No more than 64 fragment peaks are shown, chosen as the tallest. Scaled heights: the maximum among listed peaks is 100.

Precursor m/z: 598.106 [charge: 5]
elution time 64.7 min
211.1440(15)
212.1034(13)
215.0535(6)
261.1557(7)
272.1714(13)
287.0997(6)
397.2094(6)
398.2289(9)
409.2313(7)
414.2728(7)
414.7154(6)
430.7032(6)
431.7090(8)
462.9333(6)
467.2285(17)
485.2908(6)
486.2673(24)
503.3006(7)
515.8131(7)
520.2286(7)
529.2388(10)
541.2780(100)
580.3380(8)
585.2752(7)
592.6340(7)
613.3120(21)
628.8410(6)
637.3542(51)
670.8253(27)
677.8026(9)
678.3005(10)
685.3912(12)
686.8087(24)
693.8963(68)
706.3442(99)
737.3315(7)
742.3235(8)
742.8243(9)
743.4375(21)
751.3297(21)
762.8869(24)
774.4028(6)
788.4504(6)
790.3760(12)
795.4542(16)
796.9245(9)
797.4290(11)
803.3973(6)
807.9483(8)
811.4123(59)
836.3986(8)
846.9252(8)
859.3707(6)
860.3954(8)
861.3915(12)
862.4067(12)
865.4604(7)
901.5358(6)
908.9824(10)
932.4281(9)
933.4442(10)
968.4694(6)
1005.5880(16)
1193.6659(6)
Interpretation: PNTSFSNHTALSDEVLNEFRKLPQGGK (fairly confident)
Modified residues: none
Calculated monoisotopic mass: 2985.4944 Da
Intensity explained: 35%
Taxon: Ectocarpus siliculosus
Interpreted peaks:
693.90	y12++
637.35	y11++
486.27	y5
686.81	b13++
743.44	y13++
751.33	b14++
212.10	b2
685.39	y12-NH3++
529.24	b10++
908.98	y16++
678.30	b13-NH3++
677.80	b13-H2O++
742.82	b14-NH3++
742.32	b14-H2O++
807.95	y14++
580.34	y10++
261.16	y3
515.81	y9++
865.46	y15++
520.23	b10-H2O++
628.84	y11-NH3++
462.93	y12+++
Likely interfering peptide: AQGNDLSTPLPHFPGLK (3+), giving y4 414.27, y7 795.45, y9 1005.59, y11 1193.67

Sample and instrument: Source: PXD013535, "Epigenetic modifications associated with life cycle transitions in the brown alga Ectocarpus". This sample is of Ectocarpus siliculosus origin. Sample details: strain: Ec32; material: histones from isolated nuclei; extract: acid-extracted histones, SDS-PAGE gel band, protease digest. The protease here was trypsin. The peptide ions were fragmented by HCD; the mass spectrometer was Q Exactive HF-X.